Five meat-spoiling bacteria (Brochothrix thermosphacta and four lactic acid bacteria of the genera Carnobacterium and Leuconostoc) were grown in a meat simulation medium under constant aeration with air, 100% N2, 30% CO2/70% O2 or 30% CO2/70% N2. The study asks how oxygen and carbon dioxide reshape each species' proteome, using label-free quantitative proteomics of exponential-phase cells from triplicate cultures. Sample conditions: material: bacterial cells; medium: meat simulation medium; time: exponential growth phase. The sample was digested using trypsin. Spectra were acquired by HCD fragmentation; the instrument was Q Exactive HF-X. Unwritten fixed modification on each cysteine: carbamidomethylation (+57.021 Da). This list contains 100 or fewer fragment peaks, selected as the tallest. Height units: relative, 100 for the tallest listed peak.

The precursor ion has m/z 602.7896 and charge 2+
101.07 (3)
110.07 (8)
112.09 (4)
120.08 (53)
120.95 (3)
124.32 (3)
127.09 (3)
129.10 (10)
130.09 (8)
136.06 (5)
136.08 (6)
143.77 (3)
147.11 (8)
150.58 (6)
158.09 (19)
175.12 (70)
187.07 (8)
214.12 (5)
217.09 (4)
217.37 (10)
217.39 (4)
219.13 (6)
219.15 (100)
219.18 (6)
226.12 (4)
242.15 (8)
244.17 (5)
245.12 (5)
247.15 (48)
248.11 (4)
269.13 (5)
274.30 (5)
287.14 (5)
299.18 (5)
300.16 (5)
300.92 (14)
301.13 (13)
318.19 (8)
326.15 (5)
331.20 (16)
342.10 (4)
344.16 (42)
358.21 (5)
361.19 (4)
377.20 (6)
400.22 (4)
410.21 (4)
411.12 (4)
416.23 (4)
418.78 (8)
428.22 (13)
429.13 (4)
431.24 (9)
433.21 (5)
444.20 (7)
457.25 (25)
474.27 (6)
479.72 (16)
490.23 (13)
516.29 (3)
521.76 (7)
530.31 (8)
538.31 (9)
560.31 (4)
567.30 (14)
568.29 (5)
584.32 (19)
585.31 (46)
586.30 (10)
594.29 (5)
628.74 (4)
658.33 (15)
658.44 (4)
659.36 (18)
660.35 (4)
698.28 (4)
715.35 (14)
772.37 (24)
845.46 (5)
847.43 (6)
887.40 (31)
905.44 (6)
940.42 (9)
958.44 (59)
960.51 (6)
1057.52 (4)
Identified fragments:
147.11 → y1 +K
658.33 → y8
887.40 → y11 +N(deam)GG
444.20 → y11^2
958.44 → y12 +A
479.72 → y12^2
247.15 → b2 +FV
318.19 → b3 +A
490.23 → b5 +N(deam)G
715.35 → b8 +GPA
772.37 → b9 +G
129.10 → y1-18
130.09 → y1-17
940.42 → y12-18
219.15 → a2
226.12 → internal GPA
120.08 → imm(F)
Call: FVAN(deam)GGPAGGDGGK (very high, 99%)
Modifications: deamidation on N4; Chemical formula: C51H77N15O19; Calculated mass: 1203.5520 Da; Explained intensity: 41%; Bond coverage: 7 of 13; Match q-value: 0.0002